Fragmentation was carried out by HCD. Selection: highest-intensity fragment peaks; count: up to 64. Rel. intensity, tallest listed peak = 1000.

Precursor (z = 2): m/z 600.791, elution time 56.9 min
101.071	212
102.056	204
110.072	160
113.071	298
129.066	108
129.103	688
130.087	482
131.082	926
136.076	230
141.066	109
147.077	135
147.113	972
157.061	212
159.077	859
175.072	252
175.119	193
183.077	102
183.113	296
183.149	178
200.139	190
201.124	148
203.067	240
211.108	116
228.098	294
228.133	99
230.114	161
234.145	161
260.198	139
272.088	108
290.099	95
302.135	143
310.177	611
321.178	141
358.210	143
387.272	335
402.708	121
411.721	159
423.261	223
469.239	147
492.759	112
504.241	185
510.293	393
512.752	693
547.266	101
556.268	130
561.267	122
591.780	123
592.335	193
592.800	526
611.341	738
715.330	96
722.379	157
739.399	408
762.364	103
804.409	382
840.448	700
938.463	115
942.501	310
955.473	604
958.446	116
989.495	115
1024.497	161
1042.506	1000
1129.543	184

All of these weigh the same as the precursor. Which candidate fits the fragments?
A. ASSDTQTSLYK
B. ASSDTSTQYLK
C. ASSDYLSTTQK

Option: A; peptide: ASSDTQTSLYK.

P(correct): 99%
Matched peaks: y1 = 147.113; y2 = 310.177; y3 = 423.261; y4 = 510.293; y5 = 611.341; y6 = 739.399; y7 = 840.448; y8 = 955.473; y9 = 1042.506; y10 = 1129.543; b2 = 159.077; y1-H2O = 129.103; y1-NH3 = 130.087; y6-NH3 = 722.379; y7-H2O 2+ = 411.721; y8-H2O 2+ = 469.239; y9-H2O = 1024.497; y9-H2O 2+ = 512.752; y10-H2O 2+ = 556.268; b2-H2O = 141.066; b3-H2O = 228.098; a2 = 131.082; parent-H2O 2+ = 591.780; SS-CO internal = 147.077; SS-H2O internal = 157.061; SS internal = 175.072; SL-H2O internal = 183.113; SL internal = 201.124; SD internal = 203.067; TQ internal = 230.114; SSD-H2O internal = 272.088; SSD internal = 290.099; imm. Q = 101.071; imm. Y = 136.076